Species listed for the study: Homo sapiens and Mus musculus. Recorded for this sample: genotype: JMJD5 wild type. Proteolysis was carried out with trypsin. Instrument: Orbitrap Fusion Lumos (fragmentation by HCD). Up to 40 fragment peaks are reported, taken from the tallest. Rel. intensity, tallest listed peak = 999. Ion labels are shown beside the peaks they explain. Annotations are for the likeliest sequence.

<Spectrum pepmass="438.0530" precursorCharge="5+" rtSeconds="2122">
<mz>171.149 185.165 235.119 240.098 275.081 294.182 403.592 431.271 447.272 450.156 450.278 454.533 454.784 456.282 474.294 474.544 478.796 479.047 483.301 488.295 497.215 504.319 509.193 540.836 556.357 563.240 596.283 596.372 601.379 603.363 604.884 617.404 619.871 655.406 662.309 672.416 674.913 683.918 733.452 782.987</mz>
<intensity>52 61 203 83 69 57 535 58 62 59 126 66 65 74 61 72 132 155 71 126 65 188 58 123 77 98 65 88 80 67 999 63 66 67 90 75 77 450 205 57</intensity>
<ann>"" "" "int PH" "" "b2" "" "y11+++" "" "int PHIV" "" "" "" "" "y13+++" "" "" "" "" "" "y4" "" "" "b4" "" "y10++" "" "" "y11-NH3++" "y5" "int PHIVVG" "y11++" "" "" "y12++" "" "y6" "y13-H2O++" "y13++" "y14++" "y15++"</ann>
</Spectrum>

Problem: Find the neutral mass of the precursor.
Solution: Using (m/z − 1.00728) × 5, the mass is 2185.229 Da.

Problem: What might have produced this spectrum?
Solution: NC[+57.0215]PHIVVGTPGRILALARNK
ID confidence: 99%

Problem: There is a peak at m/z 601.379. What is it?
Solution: Peak at m/z 601.379, assigned y5: the last 5 residues (LARNK), charge 1+.

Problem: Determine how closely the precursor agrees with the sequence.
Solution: Theory gives m/z 438.0526; the error is then +0.9 ppm.